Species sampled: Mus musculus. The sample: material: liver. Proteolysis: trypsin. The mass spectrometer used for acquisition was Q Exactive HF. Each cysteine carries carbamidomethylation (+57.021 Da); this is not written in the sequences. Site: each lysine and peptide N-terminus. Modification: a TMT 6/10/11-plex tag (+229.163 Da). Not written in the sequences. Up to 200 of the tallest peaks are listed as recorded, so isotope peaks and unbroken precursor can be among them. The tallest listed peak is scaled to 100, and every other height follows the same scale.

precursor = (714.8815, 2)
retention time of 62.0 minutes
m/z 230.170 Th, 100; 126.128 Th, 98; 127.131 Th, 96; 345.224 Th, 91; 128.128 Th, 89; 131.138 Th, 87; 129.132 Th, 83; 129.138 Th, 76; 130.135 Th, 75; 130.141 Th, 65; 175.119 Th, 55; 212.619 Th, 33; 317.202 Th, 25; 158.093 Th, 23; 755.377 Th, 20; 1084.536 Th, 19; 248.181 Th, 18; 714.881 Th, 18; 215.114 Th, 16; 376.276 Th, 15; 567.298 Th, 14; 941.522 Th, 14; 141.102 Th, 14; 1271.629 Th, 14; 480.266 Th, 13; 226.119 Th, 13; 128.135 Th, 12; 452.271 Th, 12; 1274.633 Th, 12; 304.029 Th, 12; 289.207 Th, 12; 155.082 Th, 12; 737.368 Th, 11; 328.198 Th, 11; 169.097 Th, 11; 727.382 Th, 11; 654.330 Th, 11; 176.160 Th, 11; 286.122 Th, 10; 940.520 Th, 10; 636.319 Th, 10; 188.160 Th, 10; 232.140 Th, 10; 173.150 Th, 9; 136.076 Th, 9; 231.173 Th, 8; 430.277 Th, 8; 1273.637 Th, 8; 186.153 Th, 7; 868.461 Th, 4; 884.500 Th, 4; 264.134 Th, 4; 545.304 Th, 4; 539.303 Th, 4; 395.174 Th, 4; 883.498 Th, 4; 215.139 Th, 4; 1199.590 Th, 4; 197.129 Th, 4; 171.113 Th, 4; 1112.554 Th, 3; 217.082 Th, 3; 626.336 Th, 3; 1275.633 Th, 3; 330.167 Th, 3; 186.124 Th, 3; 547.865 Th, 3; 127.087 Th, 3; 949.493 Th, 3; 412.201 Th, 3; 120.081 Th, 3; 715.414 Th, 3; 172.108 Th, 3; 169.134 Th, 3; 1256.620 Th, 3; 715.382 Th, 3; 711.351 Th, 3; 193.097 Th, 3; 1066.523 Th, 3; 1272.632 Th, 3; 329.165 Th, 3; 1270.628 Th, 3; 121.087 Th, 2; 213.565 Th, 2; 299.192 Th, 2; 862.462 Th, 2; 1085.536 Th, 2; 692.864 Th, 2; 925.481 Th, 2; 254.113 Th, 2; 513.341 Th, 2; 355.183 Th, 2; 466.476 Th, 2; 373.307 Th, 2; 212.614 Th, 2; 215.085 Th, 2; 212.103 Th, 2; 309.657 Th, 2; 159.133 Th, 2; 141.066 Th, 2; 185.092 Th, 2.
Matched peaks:
y1 +R	175.119
y2 +G	232.140
y3 +L	345.224
y8	862.462
y9 +S	949.493
y10 +Y	1112.554
b1 +S	317.202
b2 +Y	480.266
b3 +S	567.298
b4 +S	654.330
b5 +T	755.377
b6 +L	868.461
b8 +TD	1084.536
y1-NH3	158.093
y2-NH3	215.114
y3-NH3	328.198
b4-H2O	636.319
b5-H2O	737.368
b8-H2O	1066.523
a1	289.207
a2	452.271
a3	539.303
a4	626.336
a5	727.382
precursor++	714.881
internal-LG	171.113
internal-TL-H2O	197.129
internal-TL	215.139
internal-TD	217.082
internal-LTD	330.167
imm(Y)	136.076
intact tag	230.170
reporter ion	126.128
reporter ion	127.131
reporter ion	128.128
reporter ion	128.135
reporter ion	129.132
reporter ion	129.138
reporter ion	130.135
reporter ion	130.141
reporter ion	131.138
intact tag 13C	231.173
precursor++ 13C	715.382
b8 13C	1085.536
Best match: SYSSTLTDLGR (high, 99%)
Elemental formula: C58[13C]4H102N15[15N]O22 | Monoisotopic mass: 1427.7459 Da | Precursor mass error: +1.8 ppm | Bond coverage: 9 of 10 | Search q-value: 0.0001 | Species: Mus musculus